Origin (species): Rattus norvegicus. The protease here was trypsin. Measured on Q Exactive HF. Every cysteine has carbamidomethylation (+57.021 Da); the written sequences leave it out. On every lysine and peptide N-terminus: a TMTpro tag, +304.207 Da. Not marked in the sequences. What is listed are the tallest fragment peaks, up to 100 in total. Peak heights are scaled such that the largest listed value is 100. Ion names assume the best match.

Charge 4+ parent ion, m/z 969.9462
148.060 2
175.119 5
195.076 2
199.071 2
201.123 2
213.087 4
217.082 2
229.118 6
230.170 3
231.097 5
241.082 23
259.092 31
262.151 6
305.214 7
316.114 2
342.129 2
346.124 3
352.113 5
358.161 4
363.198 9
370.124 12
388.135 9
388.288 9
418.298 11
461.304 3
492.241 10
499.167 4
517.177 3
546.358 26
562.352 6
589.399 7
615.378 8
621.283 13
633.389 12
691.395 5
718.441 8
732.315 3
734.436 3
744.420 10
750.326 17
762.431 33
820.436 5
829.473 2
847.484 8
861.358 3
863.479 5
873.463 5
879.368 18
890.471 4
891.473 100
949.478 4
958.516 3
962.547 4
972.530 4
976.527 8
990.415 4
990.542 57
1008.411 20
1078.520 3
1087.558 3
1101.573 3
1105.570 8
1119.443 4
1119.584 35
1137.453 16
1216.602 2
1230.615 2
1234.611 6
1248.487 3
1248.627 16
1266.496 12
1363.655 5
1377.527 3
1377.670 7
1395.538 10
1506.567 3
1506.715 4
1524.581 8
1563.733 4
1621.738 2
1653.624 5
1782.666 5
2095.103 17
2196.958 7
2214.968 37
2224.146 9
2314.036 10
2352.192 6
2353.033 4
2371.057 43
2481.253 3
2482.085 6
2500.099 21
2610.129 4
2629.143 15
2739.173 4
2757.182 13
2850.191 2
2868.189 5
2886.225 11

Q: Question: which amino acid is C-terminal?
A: It is arginine (R).

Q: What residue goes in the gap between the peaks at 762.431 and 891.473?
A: The gap equals 129.042 and corresponds to glutamate (E), which has a residue mass of 129.043.

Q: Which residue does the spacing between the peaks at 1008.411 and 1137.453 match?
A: It works out to 129.042, which fits glutamate (E) (residue mass 129.043).

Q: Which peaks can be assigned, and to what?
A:
175.119  y1 +R
262.151  y2 +S
363.198  y3 +T
492.241  y4 +E
621.283  y5 +E
750.326  y6 +E
879.368  y7 +E
1008.411  y8 +E
1137.453  y9 +E
1266.496  y10 +E
1395.538  y11 +E
1524.581  y12 +E
1653.624  y13 +E
1782.666  y14 +E
2214.968  y15 +K
2314.036  y16 +V
2371.057  y17 +G
2500.099  y18 +E
2629.143  y19 +E
418.298  b1 +L
546.358  b2 +Q
633.389  b3 +S
762.431  b4 +E
891.473  b5 +E
990.542  b6 +V
1119.584  b7 +E
1248.627  b8 +E
1377.670  b9 +E
1506.715  b10 +E
1563.733  b11 +G
2095.103  b13 +VK
2224.146  b14 +E
732.315  y6-H2O
861.358  y7-H2O
1119.443  y9-H2O
1248.487  y10-H2O
1377.527  y11-H2O
1506.567  y12-H2O
2196.958  y15-H2O
2353.033  y17-H2O
2482.085  y18-H2O
615.378  b3-H2O
744.420  b4-H2O
873.463  b5-H2O
972.530  b6-H2O
1101.573  b7-H2O
1230.615  b8-H2O
734.436  a4
863.479  a5
962.547  a6
199.071  internal-SE-H2O
201.123  internal-EV-CO
213.087  internal-ET-H2O
217.082  internal-SE
229.118  internal-EV
231.097  internal-ET
241.082  internal-EE-H2O
259.092  internal-EE
316.114  internal-EEG
346.124  internal-SEE
358.161  internal-EEV
370.124  internal-EEE-H2O
388.135  internal-EEE
517.177  internal-EEEE
562.352  internal-KE
589.399  internal-GVK
691.395  internal-KEE
718.441  internal-EGVK
820.436  internal-KEEE
305.214  tag ion

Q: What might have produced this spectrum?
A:
* LQSEEVEEEEGVKEEEEEEEEEEETSR, probability 99%

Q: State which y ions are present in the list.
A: y1, y2, y3, y4, y5, y6, y7, y8, y9, y10, y11, y12, y13, y14, y15, y16, y17, y18 and y19.

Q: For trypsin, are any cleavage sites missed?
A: Cleavage was missed after K13, for a total of 1.